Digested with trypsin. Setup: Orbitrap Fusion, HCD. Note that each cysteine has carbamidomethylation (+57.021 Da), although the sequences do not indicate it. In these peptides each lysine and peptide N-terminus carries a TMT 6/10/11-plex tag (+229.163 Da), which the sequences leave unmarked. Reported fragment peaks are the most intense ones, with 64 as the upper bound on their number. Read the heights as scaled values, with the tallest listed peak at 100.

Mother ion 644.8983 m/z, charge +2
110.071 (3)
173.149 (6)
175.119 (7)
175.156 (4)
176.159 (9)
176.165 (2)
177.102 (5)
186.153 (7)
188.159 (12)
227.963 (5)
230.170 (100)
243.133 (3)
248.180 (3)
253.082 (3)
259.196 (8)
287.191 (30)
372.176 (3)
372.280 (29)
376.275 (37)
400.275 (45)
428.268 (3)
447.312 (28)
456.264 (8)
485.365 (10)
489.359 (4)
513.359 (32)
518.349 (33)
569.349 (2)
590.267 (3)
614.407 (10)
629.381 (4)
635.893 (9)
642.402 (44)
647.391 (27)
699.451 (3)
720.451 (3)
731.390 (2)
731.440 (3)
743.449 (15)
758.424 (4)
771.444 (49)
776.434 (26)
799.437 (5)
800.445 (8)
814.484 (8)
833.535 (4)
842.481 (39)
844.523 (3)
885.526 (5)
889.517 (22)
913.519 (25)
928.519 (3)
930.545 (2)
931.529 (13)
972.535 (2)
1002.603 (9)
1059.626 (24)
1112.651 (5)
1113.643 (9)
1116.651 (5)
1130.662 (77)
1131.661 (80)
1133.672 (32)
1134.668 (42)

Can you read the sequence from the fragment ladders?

The neutral mass of the precursor (m/z 644.8983, 2+) is 1287.782 Da.

We read the y series from the C-terminus, starting from water plus a proton (19.018):
y1 376.275: +357.257 = K(+229.16)
y2 447.312: +71.037 = A
y3 518.349: +71.037 = A
y4 647.391: +129.042 = E
y5 776.434: +129.043 = E
y6 889.517: +113.083 = L/I
y7 1002.603: +113.086 = L/I
Gap from the last y ion to MH+: 286.19 = G with the terminal +229.16

b series from the N-terminal end, starting value H+ (1.007):
b1 287.191: +286.184 = G with the terminal +229.16
b2 400.275: +113.084 = L/I
b3 513.359: +113.084 = L/I
b4 642.402: +129.043 = E
b5 771.444: +129.042 = E
b6 842.481: +71.037 = A
b7 913.519: +71.038 = A
Subtracting water and the last b ion from MH+: 357.26 = K(+229.16)

The sequence assigned to this spectrum is GLLEEAAK, and its computed mass is 1287.780 Da. The steps do not tell L from I, so the letters chosen there are not shown by the ladders.

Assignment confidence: secure
Fragment annotation:
ion	m/z
whole tag	230.170
b5	771.444
b2	400.275
b4	642.402
b6	842.481
y1	376.275
y3	518.349
b3	513.359
b1	287.191
a2	372.280
y2	447.312
y4	647.391
y5	776.434
b7	913.519
y6	889.517
a5	743.449
a3	485.365
a4	614.407
p-18^2	635.893
y7	1002.603
a6	814.484
a1	259.196
a7	885.526
y4-18	629.381
y5-18	758.424
LE internal	243.133
LEE internal	372.176